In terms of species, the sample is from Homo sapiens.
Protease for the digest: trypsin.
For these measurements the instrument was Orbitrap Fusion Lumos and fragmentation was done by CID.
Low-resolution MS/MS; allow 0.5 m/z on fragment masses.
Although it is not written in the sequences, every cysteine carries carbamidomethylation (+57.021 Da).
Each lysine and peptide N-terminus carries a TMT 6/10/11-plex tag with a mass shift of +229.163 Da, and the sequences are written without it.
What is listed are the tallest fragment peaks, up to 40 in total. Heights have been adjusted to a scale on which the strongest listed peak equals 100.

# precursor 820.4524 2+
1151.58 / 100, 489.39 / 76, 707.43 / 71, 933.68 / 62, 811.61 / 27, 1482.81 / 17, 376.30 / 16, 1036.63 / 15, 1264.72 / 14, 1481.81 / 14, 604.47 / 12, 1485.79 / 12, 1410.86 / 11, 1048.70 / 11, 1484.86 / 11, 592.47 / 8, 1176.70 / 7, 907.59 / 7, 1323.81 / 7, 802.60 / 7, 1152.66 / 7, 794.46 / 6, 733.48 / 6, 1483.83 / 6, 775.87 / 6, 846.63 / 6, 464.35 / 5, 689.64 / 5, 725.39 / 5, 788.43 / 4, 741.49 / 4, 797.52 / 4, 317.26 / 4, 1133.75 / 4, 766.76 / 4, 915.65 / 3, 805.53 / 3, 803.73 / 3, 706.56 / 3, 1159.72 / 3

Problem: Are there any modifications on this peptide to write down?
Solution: No, none.

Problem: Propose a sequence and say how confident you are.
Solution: SFQDSLEDIK
Confidence: confident
Alternatives: none close

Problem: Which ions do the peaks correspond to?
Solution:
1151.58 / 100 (b8), 489.39 / 76 (y2), 707.43 / 71 (b4), 933.68 / 62 (y6), 811.61 / 27 (parent-H2O(2+)), 1482.81 / 17 (unknown), 376.30 / 16 (y1), 1036.63 / 15 (b7), 1264.72 / 14 (b9), 1481.81 / 14 (unknown), 604.47 / 12 (y3), 1485.79 / 12 (unknown), 1410.86 / 11 (unknown), 1048.70 / 11 (y7), 1484.86 / 11 (unknown), 592.47 / 8 (b3), 1176.70 / 7 (y8), 907.59 / 7 (b6), 1323.81 / 7 (y9), 802.60 / 7 (unknown), 1152.66 / 7 (b8 13C), 794.46 / 6 (b5), 733.48 / 6 (y4), 1483.83 / 6 (unknown), 775.87 / 6 (unknown), 846.63 / 6 (y5), 464.35 / 5 (b2), 689.64 / 5 (unknown), 725.39 / 5 (unknown), 788.43 / 4 (unknown), 741.49 / 4 (unknown), 797.52 / 4 (unknown), 317.26 / 4 (b1), 1133.75 / 4 (b8-H2O), 766.76 / 4 (unknown), 915.65 / 3 (y6-H2O), 805.53 / 3 (unknown), 803.73 / 3 (unknown), 706.56 / 3 (unknown), 1159.72 / 3 (y8-NH3)